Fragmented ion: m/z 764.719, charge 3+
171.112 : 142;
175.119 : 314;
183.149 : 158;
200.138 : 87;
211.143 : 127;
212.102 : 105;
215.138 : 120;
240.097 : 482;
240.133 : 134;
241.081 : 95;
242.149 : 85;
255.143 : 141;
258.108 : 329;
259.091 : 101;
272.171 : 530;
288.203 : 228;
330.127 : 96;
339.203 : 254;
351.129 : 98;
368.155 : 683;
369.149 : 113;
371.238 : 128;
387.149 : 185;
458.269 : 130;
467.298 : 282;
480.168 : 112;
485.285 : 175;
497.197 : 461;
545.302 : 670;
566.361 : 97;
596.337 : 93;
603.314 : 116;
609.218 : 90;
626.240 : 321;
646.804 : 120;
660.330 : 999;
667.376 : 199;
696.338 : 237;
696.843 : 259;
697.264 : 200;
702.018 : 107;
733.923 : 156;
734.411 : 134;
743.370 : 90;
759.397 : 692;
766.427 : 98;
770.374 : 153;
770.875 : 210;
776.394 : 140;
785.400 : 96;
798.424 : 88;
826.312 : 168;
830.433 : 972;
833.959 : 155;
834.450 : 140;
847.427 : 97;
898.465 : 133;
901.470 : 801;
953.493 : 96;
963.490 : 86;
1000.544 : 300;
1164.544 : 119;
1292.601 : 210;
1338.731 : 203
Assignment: [Gln->pyro-Glu]-QQQEEAEKPLQVAAVDSSVPR, 99%
Formula: C97H158N28O36
Calculated monoisotopic mass: 2291.1394 Da
Share of listed intensity explained: 78%
Bonds covered: 17 of 20
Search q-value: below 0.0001
Source protein: Myeloid differentiation primary response protein MyD88 (MYD88, Q99836)
Protein positions: 120-140
Taxon: Homo sapiens
Neutral mass: 2291.135 Da
Order not shown by the fragments: Q1-Q2, A6-E7, P9-L10
Matched peaks:
171.112 : 142 = internal VA;
175.119 : 314 = y1;
183.149 : 158 = internal PL-28;
200.138 : 87 = unknown;
211.143 : 127 = internal PL;
212.102 : 105 = a2;
215.138 : 120 = unknown;
240.097 : 482 = b2;
240.133 : 134 = unknown;
241.081 : 95 = internal EE-18;
242.149 : 85 = internal LQ;
255.143 : 141 = y2-17;
258.108 : 329 = internal QE;
259.091 : 101 = internal EE;
272.171 : 530 = y2;
288.203 : 228 = unknown;
330.127 : 96 = internal EEA;
339.203 : 254 = internal PLQ;
351.129 : 98 = b3-17;
368.155 : 683 = b3;
369.149 : 113 = unknown;
371.238 : 128 = y3;
387.149 : 185 = internal QEE;
458.269 : 130 = y4;
467.298 : 282 = internal KPLQ;
480.168 : 112 = b4-17;
485.285 : 175 = unknown;
497.197 : 461 = b4;
545.302 : 670 = y5;
566.361 : 97 = unknown;
596.337 : 93 = unknown;
603.314 : 116 = unknown;
609.218 : 90 = b5-17;
626.240 : 321 = b5;
646.804 : 120 = b11^2;
660.330 : 999 = y6;
667.376 : 199 = unknown;
696.338 : 237 = b12^2;
696.843 : 259 = b12^2 iso1;
697.264 : 200 = unknown;
702.018 : 107 = unknown;
733.923 : 156 = y14^2;
734.411 : 134 = unknown;
743.370 : 90 = unknown;
759.397 : 692 = y7;
766.427 : 98 = unknown;
770.374 : 153 = unknown;
770.875 : 210 = unknown;
776.394 : 140 = unknown;
785.400 : 96 = unknown;
798.424 : 88 = unknown;
826.312 : 168 = b7;
830.433 : 972 = y8;
833.959 : 155 = y16^2;
834.450 : 140 = unknown;
847.427 : 97 = unknown;
898.465 : 133 = unknown;
901.470 : 801 = y9;
953.493 : 96 = unknown;
963.490 : 86 = unknown;
1000.544 : 300 = y10;
1164.544 : 119 = b10;
1292.601 : 210 = b11;
1338.731 : 203 = y13

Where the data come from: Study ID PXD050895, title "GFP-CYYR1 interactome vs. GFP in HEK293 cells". Species sampled: Homo sapiens. GFP-Trap pull-down from transfected HEK293 lysates, on-bead trypsin/LysC digestion, C18 StageTip desalting; nanoLC (50 cm C18, 91 min gradient) on Q Exactive HF-X, data-dependent top-20 HCD, label-free quantification. Sample details: strain: HEK293; material: cell lysate; extract: GFP-Trap affinity pull-down. Cleavage enzyme: trypsin. The fragmentation method was HCD, and the measurements were made on Q Exactive HF-X.